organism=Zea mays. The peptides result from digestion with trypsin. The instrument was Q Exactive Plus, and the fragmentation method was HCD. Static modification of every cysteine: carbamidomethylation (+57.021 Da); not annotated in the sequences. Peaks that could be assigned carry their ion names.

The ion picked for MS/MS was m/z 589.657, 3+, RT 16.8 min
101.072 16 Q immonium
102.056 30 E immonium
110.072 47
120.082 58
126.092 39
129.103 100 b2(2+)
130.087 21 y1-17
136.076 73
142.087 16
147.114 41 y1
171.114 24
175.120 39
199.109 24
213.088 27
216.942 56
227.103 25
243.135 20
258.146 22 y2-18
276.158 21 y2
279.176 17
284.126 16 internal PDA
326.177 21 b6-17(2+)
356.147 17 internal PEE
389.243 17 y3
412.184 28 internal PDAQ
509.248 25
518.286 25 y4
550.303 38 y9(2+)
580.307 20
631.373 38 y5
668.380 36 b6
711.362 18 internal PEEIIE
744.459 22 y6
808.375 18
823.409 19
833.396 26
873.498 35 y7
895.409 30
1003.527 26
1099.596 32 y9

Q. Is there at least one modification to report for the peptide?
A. No reportable modification.

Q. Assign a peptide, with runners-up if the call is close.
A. KKPDAQPEEIIEIEK - near certain

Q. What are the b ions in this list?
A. b2 and b6.

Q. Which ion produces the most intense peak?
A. Ion b2(2+) is the peak at m/z 129.103: the first 2 residues (KK), charge 2+.

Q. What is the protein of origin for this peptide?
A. Small ribosomal subunit protein bS20c (B6UG52), residues 126 to 140 (shared; other genes: 2).